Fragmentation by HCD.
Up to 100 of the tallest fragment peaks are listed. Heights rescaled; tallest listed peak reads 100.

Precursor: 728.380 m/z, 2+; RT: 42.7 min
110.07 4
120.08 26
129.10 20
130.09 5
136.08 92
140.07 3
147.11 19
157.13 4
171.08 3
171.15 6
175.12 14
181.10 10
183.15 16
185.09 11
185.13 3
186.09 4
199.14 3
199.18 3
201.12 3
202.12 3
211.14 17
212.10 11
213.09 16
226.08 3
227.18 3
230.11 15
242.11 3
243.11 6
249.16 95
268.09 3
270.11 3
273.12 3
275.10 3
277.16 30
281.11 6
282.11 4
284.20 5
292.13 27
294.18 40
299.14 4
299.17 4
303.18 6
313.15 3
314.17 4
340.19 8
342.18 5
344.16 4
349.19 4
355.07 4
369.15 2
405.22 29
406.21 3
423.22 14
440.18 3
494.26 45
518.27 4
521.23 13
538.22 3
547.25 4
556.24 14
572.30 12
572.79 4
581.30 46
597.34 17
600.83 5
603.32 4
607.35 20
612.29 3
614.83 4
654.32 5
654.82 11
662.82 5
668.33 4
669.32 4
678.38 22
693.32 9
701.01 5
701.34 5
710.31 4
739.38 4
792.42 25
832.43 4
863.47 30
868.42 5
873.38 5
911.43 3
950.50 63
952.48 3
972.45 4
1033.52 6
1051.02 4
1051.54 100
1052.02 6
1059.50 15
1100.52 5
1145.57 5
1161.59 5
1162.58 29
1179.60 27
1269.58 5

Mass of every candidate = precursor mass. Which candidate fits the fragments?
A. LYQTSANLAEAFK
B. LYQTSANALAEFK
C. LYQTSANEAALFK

B
Number of matched b and y ions: 12 for A, 15 for B and 11 for C.

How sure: 99%
Annotation: y10 at 1051.54 | a2 at 249.16 | imm(Y) at 136.08 | y9 at 950.50 | y11-H2O 2+ at 581.30 | y4 at 494.26 | y2 at 294.18 | y8 at 863.47 | b2 at 277.16 | b3 at 405.22 | b11 at 1162.58 | y11 at 1179.60 | internal YQ at 292.13 | imm(F) at 120.08 | y7 at 792.42 | y6 at 678.38 | y5 at 607.35 | y1-H2O at 129.10 | y1 at 147.11 | internal QT at 230.11 | y3 at 423.22 | internal QT-H2O at 212.10 | b10 at 1033.52 | y11-H2O at 1161.59 | y1-NH3 at 130.09 | y12-H2O 2+ at 662.82 | internal AL-CO at 157.13 | internal NAL at 299.17 | internal SANA at 344.16 | internal AN at 186.09 | internal LAE at 314.17 | internal SAN at 273.12 | internal QT-CO at 202.12 | internal AL at 185.13